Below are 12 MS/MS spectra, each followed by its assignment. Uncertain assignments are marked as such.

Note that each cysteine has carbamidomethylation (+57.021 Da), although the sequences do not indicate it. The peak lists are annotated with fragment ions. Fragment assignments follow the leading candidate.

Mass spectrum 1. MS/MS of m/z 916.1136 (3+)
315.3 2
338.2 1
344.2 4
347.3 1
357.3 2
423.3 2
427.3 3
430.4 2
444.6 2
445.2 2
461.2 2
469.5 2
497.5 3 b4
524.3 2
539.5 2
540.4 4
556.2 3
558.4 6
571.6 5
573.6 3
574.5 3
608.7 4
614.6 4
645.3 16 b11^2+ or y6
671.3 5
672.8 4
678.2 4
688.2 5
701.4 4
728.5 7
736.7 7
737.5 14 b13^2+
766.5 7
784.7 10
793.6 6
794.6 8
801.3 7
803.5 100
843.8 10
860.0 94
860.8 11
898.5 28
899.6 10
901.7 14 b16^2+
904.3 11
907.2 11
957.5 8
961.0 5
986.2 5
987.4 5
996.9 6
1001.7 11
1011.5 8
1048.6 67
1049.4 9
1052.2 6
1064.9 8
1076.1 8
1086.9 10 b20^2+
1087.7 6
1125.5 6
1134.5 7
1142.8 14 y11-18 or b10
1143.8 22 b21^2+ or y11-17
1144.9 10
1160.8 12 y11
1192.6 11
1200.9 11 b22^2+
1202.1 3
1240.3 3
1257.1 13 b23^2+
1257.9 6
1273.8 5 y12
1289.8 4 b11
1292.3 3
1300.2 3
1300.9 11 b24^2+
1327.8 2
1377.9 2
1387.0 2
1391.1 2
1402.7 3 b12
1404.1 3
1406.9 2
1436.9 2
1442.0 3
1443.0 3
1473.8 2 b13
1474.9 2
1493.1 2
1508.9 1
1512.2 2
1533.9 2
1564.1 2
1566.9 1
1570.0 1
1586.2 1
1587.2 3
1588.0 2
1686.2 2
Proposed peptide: MIDHGMN[+0.9840]NVEFIAINTDGQALNLSK (prob. 50%); else MIDHGMNN[+0.9840]VEFIAINTDGQALNLSK (prob. 40%)
The fragments leave the site open.

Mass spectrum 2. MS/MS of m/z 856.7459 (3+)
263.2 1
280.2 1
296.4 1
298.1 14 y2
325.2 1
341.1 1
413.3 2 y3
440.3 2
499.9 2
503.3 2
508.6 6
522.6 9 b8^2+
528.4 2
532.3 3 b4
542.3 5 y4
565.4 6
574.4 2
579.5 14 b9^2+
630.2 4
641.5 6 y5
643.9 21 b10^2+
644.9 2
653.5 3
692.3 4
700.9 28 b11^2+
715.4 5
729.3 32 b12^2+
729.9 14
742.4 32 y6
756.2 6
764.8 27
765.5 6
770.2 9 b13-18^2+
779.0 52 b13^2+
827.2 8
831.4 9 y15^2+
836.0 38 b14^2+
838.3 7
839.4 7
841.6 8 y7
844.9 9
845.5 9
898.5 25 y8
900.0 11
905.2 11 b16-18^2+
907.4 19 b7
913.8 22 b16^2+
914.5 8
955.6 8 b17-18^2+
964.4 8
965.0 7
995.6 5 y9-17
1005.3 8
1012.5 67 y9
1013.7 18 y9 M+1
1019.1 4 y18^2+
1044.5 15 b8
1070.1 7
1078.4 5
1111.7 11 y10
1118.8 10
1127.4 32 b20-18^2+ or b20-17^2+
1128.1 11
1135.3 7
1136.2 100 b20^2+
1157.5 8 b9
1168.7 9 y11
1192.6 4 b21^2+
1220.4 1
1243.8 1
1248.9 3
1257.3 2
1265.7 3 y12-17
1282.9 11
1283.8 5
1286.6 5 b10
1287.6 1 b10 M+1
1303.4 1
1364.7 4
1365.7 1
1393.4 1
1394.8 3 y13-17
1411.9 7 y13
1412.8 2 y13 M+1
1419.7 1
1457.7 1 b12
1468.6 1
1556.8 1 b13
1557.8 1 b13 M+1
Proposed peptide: SYDR[+10.0083]PYDHLENGVNGVTVEDIR[+10.0083] (prob. 99%)

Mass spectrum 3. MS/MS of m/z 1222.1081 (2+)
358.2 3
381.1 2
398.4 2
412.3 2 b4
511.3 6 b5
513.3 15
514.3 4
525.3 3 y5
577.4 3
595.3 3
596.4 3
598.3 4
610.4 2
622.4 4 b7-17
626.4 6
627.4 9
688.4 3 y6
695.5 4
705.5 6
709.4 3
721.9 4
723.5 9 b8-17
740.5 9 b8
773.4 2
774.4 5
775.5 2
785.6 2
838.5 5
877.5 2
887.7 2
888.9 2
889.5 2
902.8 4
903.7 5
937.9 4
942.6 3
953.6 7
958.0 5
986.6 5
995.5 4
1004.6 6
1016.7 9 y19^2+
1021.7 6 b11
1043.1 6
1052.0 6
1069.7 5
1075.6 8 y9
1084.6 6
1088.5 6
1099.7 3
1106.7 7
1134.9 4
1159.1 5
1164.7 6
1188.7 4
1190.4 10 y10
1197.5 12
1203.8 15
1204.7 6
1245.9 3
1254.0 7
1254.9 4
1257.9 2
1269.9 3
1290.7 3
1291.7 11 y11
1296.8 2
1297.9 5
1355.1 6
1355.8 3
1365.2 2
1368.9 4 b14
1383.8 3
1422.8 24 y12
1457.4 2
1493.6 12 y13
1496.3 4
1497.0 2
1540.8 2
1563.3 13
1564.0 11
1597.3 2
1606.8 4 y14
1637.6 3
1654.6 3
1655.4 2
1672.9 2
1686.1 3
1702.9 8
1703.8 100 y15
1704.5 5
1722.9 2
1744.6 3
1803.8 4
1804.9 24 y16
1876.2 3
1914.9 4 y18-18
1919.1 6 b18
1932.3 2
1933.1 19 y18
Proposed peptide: NLIAVGATPLAMTDCLNYGSPEK[+8.0142] (prob. 99%)

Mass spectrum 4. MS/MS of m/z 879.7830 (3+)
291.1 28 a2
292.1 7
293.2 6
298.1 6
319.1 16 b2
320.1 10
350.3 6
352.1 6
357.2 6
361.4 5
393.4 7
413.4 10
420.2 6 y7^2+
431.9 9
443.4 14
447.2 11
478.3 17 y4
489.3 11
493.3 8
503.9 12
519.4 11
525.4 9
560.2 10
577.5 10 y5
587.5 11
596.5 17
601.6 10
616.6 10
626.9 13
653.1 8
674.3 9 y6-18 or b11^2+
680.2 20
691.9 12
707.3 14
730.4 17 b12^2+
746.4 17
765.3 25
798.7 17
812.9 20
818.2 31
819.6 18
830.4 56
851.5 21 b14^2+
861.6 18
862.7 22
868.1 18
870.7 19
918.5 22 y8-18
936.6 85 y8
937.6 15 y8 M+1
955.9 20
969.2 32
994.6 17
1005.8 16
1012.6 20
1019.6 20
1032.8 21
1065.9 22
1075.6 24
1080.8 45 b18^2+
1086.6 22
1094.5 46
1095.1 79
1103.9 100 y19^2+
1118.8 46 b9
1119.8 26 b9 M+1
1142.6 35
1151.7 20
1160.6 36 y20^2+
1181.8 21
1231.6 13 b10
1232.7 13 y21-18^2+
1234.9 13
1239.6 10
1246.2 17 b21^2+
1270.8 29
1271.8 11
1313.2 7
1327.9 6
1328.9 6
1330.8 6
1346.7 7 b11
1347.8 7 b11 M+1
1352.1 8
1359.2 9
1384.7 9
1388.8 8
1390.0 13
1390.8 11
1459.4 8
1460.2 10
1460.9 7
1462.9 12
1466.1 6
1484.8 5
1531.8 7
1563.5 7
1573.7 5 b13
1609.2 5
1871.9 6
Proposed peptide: [+26.0157]-EYLPFESLILDLNQPFDVTETK (prob. 75%)

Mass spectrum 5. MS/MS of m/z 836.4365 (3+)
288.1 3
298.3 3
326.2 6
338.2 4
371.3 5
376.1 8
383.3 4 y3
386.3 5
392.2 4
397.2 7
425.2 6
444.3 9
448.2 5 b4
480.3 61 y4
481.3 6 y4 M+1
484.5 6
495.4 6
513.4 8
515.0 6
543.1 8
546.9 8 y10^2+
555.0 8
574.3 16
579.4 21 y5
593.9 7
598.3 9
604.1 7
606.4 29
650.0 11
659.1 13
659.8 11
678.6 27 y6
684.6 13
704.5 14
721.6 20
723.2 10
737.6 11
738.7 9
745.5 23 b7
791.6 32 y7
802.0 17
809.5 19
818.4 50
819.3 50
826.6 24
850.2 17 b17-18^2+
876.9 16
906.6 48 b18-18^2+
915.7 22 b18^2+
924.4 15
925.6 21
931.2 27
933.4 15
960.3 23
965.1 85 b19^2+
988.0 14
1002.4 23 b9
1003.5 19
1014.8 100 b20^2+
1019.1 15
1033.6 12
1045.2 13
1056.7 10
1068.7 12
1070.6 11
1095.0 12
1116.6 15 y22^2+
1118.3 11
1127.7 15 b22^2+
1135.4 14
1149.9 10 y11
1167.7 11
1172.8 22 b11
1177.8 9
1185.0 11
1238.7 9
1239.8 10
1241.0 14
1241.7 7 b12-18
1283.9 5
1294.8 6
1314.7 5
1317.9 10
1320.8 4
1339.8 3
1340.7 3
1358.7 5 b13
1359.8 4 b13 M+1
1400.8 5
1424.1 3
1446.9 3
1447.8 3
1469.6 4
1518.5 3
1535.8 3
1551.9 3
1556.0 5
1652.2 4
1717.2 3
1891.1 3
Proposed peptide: DCGDLALWAGLSVGAETIVVPEVK[+8.0142] (prob. 99%)

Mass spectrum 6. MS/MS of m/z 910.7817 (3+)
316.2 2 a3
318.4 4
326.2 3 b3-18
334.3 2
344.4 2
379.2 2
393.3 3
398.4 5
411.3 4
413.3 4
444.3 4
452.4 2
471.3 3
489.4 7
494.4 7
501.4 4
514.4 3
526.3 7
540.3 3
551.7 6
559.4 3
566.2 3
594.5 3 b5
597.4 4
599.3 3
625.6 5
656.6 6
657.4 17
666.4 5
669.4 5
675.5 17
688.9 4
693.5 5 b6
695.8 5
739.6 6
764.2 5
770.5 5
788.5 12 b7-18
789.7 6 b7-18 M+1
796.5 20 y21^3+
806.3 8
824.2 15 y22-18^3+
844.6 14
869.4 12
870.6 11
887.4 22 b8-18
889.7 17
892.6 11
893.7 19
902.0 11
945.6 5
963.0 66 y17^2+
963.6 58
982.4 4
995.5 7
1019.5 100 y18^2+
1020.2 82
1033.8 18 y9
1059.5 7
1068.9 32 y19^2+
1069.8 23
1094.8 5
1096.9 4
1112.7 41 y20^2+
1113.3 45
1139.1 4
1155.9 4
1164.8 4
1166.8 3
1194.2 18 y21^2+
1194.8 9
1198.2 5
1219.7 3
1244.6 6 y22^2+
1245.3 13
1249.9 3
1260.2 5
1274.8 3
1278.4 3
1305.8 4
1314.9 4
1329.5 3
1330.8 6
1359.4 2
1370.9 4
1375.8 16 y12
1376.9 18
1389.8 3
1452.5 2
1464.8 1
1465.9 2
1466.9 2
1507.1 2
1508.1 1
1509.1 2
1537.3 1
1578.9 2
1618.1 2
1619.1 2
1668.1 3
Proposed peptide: ELTYSVIVPESHPNMPSTVTEAYR[+10.0083] (prob. 90%)

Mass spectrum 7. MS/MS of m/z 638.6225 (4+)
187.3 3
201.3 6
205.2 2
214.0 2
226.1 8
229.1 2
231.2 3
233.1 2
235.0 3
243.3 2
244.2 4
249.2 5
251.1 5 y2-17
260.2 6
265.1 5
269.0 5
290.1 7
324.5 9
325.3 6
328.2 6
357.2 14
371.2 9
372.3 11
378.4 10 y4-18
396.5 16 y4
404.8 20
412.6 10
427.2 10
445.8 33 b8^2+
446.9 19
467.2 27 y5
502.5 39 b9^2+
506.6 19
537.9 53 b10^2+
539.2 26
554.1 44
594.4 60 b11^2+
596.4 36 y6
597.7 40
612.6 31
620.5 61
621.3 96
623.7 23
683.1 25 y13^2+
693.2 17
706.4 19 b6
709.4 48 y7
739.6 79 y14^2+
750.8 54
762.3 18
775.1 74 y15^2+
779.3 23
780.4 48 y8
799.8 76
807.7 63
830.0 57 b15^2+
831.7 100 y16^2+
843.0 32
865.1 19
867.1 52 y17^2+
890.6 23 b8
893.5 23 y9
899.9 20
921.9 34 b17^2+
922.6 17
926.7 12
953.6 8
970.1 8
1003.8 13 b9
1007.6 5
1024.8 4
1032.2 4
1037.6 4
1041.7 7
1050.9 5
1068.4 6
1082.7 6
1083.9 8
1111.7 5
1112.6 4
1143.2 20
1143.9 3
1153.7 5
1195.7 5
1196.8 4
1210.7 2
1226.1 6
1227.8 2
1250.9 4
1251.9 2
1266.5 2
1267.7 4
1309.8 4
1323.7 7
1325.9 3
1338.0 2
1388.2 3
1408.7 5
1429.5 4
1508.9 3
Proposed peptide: K[+8.0142]VVQDQIALAINEEVLALEAAGIK[+8.0142] (prob. 99%)

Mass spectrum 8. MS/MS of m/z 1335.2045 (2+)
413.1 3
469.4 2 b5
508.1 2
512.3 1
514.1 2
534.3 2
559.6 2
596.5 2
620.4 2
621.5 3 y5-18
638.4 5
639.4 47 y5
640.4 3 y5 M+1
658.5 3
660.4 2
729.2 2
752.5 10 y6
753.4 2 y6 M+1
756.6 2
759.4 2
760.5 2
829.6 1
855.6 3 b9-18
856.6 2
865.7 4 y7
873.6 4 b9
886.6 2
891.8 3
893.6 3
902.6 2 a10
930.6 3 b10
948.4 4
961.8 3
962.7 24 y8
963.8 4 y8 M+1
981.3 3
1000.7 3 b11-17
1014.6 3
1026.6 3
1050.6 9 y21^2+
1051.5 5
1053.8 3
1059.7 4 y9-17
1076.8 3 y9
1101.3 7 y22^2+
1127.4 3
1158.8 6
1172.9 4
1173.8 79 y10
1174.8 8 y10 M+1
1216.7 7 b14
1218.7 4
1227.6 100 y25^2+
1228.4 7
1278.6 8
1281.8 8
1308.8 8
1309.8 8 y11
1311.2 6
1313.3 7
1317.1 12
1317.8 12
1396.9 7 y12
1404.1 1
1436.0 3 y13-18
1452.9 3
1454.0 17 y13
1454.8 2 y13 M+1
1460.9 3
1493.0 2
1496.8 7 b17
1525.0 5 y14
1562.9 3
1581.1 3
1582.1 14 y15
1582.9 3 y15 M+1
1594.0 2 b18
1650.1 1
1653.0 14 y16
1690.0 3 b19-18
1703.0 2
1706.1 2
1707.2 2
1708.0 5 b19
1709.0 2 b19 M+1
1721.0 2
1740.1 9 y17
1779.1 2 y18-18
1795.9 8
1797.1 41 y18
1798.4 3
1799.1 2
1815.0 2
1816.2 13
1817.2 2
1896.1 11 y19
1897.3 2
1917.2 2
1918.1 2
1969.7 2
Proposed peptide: NTPGVTGFVGSAGAGSK[+8.0142]PNPLLPEEVR[+10.0083] (prob. 99%)

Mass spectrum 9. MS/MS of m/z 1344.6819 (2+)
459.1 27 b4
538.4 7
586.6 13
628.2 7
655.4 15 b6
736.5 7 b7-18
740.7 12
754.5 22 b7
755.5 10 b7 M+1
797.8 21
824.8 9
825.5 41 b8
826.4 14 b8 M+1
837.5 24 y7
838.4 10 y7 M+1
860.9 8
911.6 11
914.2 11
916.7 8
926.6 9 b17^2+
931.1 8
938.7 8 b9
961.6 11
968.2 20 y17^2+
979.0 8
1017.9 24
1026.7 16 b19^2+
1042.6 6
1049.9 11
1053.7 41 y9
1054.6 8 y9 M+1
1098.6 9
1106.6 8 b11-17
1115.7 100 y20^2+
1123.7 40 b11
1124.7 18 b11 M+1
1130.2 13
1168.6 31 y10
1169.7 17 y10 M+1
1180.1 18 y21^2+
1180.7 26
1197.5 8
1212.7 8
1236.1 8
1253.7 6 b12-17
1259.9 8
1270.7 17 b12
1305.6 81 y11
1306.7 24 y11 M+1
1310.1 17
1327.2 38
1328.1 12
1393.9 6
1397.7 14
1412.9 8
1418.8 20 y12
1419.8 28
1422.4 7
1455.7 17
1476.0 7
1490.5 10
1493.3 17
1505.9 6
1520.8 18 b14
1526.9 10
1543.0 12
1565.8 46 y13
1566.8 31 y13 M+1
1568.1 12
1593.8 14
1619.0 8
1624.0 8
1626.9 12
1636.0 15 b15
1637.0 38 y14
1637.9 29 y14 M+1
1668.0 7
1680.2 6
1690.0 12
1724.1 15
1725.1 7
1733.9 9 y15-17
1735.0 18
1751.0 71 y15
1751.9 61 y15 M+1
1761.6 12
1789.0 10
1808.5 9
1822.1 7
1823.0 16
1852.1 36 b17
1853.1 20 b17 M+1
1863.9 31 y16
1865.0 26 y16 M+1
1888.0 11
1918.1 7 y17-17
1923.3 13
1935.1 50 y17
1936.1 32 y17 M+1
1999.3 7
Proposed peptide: [+26.0157]-FGVEPVVAINAFIHDTDAEVEYVK (prob. 85%)

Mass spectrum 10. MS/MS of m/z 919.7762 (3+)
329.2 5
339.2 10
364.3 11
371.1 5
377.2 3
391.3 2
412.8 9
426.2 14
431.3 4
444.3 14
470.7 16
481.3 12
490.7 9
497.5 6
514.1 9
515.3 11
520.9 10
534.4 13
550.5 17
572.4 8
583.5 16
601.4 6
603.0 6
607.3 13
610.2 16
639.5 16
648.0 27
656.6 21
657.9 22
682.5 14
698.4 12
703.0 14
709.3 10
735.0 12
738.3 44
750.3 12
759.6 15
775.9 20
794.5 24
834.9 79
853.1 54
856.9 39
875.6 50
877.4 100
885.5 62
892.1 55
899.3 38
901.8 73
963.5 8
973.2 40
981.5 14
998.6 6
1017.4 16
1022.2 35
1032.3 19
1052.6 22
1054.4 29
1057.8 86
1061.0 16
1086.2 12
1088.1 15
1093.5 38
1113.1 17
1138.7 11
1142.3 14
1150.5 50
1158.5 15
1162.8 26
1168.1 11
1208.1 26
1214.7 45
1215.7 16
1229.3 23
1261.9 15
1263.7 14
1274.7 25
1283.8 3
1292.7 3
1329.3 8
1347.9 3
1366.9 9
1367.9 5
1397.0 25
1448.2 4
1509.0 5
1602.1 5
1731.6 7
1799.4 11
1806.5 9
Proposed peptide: none found

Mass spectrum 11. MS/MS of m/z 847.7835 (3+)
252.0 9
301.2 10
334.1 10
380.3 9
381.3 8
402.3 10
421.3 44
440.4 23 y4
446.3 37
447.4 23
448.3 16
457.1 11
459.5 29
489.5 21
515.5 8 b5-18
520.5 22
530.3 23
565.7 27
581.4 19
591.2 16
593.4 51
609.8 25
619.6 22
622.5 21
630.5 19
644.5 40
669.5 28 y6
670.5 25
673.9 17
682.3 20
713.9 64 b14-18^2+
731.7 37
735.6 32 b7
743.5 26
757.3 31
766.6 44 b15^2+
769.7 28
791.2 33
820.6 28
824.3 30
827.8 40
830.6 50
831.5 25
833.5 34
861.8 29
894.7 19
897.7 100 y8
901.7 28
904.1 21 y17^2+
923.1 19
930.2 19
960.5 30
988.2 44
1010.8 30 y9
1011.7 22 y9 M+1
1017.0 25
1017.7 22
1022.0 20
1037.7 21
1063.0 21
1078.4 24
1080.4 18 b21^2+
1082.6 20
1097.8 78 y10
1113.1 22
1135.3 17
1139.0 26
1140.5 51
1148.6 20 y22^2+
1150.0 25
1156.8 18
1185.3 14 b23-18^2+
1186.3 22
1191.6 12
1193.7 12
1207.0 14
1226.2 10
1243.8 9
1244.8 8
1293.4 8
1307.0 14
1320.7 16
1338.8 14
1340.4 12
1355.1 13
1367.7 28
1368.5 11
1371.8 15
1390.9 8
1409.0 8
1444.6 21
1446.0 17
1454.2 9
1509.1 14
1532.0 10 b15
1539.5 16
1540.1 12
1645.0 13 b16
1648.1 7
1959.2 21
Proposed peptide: FVASQMAPAILDTVSLDITQGDIK[+8.0142] (prob. 70%)

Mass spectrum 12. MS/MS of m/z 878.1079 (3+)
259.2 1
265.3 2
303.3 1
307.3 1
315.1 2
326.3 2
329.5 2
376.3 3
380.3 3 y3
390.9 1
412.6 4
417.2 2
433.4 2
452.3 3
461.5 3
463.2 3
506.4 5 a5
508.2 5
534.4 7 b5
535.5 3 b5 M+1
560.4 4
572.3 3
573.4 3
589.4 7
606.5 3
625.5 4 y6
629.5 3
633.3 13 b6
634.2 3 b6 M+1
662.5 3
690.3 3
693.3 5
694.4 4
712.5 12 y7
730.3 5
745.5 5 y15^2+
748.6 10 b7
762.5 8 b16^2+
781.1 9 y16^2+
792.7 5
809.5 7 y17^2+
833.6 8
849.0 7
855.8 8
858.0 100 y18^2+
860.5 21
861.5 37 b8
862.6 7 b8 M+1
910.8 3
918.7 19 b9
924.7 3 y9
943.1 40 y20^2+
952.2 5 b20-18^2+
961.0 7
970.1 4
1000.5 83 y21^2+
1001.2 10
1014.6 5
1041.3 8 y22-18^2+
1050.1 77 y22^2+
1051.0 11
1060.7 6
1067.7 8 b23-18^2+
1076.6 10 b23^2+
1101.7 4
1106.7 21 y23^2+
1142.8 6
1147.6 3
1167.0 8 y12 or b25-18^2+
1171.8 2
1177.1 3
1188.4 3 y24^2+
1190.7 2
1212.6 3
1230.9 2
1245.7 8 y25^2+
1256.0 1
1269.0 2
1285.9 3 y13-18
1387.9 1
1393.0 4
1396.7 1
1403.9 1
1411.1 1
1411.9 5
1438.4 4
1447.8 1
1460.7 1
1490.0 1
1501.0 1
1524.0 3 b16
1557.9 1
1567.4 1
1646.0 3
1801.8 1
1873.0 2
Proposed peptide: AADYLVDIGPGAGEHGGQIVSSGTPQK[+8.0142] (prob. 99%)

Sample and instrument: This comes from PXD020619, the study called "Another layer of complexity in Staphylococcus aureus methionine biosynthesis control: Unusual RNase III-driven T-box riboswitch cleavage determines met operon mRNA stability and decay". The sample was obtained from Staphylococcus aureus subsp. aureus str. Newman. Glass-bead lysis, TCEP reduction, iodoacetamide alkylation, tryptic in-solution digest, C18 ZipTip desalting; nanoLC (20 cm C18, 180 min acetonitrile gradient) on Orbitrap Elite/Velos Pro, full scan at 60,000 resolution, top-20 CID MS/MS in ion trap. Digestion was done with trypsin. Fragment tolerance: 0.5 m/z.